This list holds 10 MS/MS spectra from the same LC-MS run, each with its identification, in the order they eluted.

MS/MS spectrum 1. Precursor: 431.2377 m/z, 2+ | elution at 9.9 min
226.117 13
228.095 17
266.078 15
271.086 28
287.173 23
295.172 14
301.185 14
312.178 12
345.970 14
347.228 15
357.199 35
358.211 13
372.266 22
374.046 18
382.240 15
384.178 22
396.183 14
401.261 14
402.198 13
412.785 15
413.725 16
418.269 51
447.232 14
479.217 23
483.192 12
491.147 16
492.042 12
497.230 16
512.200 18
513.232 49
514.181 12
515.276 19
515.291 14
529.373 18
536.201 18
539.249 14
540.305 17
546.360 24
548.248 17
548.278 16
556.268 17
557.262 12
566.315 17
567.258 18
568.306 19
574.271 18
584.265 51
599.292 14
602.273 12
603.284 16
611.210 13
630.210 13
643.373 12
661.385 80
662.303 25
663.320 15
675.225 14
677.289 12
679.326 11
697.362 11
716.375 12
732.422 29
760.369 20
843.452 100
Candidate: EADKASIK
Posterior probability: 0.99
Modified residues: none | Source protein: Ribonucleoside-diphosphate reductase (CCNA_03607, A0A0H3CC10)
Identified fragments: 347.23 -> y3+, 402.20 -> DKAS internal, 418.27 -> y4+, 497.23 -> b5-H2O+, 546.36 -> y5+, 584.27 -> b6-H2O+, 602.27 -> b6+, 643.37 -> y6-H2O+, 661.39 -> y6+, 732.42 -> y7+

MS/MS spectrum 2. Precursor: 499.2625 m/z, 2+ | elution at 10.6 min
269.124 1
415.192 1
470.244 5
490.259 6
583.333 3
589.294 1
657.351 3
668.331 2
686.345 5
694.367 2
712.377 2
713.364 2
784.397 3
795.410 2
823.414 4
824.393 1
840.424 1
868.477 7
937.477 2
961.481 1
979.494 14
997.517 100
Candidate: EREISAHR
Posterior probability: 0.99
Modified residues: none | Source protein: Citrate synthase (CCNA_01983, A0A0H3C985)
Identified fragments: 269.12 -> b2-NH3+, 415.19 -> b3+, 470.24 -> y4+, 490.26 -> p-H2O++, 583.33 -> y5+, 668.33 -> b6-H2O+, 686.35 -> b6+, 694.37 -> y6-H2O+, 712.38 -> y6+, 795.41 -> a7+, 823.41 -> b7+, 868.48 -> y7+, 997.52 -> p+

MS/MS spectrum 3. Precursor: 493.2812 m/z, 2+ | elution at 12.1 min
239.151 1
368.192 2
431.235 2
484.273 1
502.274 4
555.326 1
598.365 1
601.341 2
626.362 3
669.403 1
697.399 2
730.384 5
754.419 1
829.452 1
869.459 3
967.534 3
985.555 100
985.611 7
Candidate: VREVAAAGGR
Posterior probability: 0.99
Modified residues: none | Source protein: Small ribosomal subunit protein uS2 (rpsB, B8GWS3)
Identified fragments: 239.15 -> b2-NH3+, 368.19 -> b3-NH3+, 431.24 -> y5+, 484.27 -> p-H2O++, 502.27 -> y6+, 555.33 -> b5+, 598.37 -> a6+, 601.34 -> y7+, 626.36 -> b6+, 669.40 -> a7+, 697.40 -> b7+, 730.38 -> y8+, 754.42 -> b8+, 869.46 -> y9-NH3+, 985.56 -> p+

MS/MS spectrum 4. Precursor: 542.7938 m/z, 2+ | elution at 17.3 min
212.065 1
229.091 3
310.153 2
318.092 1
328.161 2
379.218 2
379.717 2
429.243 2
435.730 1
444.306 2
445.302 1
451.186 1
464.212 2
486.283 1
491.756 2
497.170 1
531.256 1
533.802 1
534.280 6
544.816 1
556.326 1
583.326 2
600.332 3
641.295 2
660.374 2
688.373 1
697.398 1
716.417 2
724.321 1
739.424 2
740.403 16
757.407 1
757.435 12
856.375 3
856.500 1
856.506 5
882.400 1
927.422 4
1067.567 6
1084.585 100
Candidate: NNVPSELRR
Posterior probability: 0.99
Modified residues: none | Source protein: DEAD-box ATP-dependent RNA helicase RhpA (CCNA_00878, A0A0H3C5T6)
Identified fragments: 212.07 -> b2-NH3+, 229.09 -> b2+, 310.15 -> b3-H2O+, 328.16 -> b3+, 379.22 -> y6++, 444.31 -> y3+, 533.80 -> p-H2O++, 534.28 -> p-NH3++, 556.33 -> y4-NH3+, 641.30 -> b6+, 660.37 -> y5+, 739.42 -> y6-H2O+, 740.40 -> y6-NH3+, 757.44 -> y6+, 856.50 -> y7+, 1084.59 -> p+

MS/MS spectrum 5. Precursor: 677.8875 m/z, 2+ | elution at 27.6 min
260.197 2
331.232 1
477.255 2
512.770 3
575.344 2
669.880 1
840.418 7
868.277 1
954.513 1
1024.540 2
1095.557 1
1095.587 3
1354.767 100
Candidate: VRAPESAEIAALK
Posterior probability: 0.90
Modified residues: none | Source protein: NAD(P) transhydrogenase subunit alpha part 1 (CCNA_03414, A0A0H3CC88)
Identified fragments: 260.20 -> y2+, 331.23 -> y3+, 477.26 -> b9++, 512.77 -> b10++, 840.42 -> b8+, 1024.54 -> b10+, 1095.59 -> b11+, 1354.77 -> p+

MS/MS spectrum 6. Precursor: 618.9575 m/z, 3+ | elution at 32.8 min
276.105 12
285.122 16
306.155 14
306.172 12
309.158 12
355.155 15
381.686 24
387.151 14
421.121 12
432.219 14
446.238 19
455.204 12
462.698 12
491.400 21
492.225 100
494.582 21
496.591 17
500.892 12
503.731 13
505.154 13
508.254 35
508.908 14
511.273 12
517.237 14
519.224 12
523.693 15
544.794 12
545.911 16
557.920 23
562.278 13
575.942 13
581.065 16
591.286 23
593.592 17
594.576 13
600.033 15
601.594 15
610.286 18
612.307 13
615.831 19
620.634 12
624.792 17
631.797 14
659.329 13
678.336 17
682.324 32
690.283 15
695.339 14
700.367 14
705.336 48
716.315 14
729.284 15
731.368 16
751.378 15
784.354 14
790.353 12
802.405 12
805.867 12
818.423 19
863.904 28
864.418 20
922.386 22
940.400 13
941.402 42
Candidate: GAC[+57.0215]DLHATGGPLNVADMR
Posterior probability: 0.90
Modified residues: carbamidomethylation on C3 | Source protein: Oxidoreductase, GMC family (CCNA_00994, A0A0H3C6W7)
Identified fragments: 306.16 -> y2+, 492.23 -> y4+, 519.22 -> b11++, 591.29 -> y5+, 682.32 -> b14++, 705.34 -> y6+, 818.42 -> y7+, 863.90 -> y16++, 922.39 -> b10-H2O+, 940.40 -> b10+

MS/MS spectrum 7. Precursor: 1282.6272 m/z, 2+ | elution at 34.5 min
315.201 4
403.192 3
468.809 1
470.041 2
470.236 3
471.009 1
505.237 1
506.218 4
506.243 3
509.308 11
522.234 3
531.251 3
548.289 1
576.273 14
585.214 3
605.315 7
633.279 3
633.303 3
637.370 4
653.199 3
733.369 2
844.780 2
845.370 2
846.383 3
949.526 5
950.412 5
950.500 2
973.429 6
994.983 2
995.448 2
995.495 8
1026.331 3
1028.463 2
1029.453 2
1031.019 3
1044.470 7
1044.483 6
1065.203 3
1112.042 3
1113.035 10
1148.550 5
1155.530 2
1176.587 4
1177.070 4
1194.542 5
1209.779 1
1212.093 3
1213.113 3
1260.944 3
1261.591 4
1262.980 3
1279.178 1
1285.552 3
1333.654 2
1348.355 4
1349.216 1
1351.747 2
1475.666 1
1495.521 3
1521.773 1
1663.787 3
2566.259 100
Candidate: AAAGAYAGPDQAPAFDAAPVDQPPPAK
Posterior probability: 0.90
Modified residues: none | Source protein: BatA-related transmembrane protein (CCNA_02919, A0A0H3CAB1)
Identified fragments: 315.20 -> y3+, 505.24 -> b6+, 509.31 -> y5+, 576.27 -> b7+, 633.30 -> b8+, 637.37 -> y6+, 845.37 -> b10+, 973.43 -> b11+, 994.98 -> y20++, 1044.47 -> b12+, 1112.04 -> y22++, 1194.54 -> b14-H2O+

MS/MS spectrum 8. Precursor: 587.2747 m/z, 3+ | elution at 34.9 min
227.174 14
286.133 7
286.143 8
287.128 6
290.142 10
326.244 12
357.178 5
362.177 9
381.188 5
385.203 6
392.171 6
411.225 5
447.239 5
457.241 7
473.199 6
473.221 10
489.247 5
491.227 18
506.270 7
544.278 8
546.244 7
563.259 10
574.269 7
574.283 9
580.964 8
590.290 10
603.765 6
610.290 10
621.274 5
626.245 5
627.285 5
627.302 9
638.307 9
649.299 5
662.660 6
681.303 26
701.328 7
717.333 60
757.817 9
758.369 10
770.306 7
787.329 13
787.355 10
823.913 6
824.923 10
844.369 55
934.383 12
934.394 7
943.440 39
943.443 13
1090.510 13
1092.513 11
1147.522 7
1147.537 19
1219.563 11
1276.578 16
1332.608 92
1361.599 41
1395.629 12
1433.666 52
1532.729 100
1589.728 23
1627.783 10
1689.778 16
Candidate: AVDLGVDGVFC[+57.0215]SNHGGR
Posterior probability: 0.90
Modified residues: carbamidomethylation on C11 | Source protein: Lactate 2-monooxygenase (CCNA_01462, A0A0H3C9F1)
Identified fragments: 286.14 -> b3+, 627.30 -> y6+, 681.30 -> y13++, 770.31 -> y7-NH3+, 787.33 -> y7+, 934.39 -> y8+, 1361.60 -> y13+, 1589.73 -> y15+

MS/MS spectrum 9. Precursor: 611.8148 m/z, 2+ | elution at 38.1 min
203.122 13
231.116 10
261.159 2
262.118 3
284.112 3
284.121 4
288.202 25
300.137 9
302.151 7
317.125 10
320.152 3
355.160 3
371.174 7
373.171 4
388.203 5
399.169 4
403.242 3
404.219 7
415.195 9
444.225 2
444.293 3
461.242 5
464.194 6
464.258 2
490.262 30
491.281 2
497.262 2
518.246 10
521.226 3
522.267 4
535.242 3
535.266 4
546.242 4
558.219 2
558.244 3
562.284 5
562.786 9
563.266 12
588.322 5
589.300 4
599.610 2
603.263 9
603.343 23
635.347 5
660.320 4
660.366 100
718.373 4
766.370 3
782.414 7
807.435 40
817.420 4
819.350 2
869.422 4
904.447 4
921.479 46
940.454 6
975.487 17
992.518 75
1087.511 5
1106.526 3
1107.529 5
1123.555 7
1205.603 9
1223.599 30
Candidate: VMANFGLSDLR
Posterior probability: 0.99
Modified residues: none | Source protein: LasT-family rRNA methylase (CCNA_02605, A0A0H3CB27)
Identified fragments: 203.12 -> a2+, 231.12 -> b2+, 262.12 -> NF internal, 288.20 -> y2+, 302.15 -> b3+, 317.13 -> MAN internal, 373.17 -> GLSD internal, 399.17 -> b4-NH3+, 404.22 -> y7++, 461.24 -> y8++, 464.19 -> MANF internal, 490.26 -> y4+, 535.27 -> a5+, 546.24 -> b5-NH3+, 562.28 -> y10++, 563.27 -> b5+, 603.26 -> b6-NH3+, 603.34 -> y5+, 660.37 -> y6+, 807.44 -> y7+, 904.45 -> y8-NH3+, 921.48 -> y8+, 975.49 -> y9-NH3+, 992.52 -> y9+, 1106.53 -> y10-NH3+, 1123.56 -> y10+

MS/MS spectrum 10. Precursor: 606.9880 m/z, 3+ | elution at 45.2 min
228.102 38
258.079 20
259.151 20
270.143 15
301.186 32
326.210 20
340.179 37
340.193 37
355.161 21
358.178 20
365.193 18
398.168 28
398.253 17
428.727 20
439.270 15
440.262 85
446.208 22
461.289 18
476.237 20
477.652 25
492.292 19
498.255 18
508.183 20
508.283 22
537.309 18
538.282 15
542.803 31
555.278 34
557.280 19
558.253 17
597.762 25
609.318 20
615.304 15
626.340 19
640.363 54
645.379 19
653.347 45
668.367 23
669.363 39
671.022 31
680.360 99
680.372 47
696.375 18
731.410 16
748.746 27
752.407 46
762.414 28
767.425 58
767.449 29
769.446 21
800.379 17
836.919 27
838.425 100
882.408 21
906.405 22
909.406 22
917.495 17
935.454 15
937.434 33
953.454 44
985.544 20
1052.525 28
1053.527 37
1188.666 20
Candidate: SAGLPELVVDSAAAYVEK
Posterior probability: 0.90
Modified residues: none | Source protein: protein O-GlcNAc transferase (CCNA_01164, A0A0H3C799)
Identified fragments: 538.28 -> y4+, 555.28 -> b6+, 609.32 -> y5+, 640.36 -> a7+, 653.35 -> PELVVD internal, 668.37 -> b7+, 680.36 -> y6+, 767.43 -> b8+, 838.43 -> y8+, 935.45 -> y9-H2O+, 953.45 -> y9+, 1052.53 -> y10+, 1053.53 -> y10+ M+1

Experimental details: Sample: Caulobacter vibrioides NA1000. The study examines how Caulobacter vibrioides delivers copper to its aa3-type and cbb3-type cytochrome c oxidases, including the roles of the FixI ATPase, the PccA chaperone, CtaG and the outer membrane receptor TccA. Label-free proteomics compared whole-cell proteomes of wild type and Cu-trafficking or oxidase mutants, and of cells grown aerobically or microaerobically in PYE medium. Conditions of this sample: strain: NA1000; material: whole cells. Proteins were digested with trypsin. The peptides were measured on timsTOF Pro.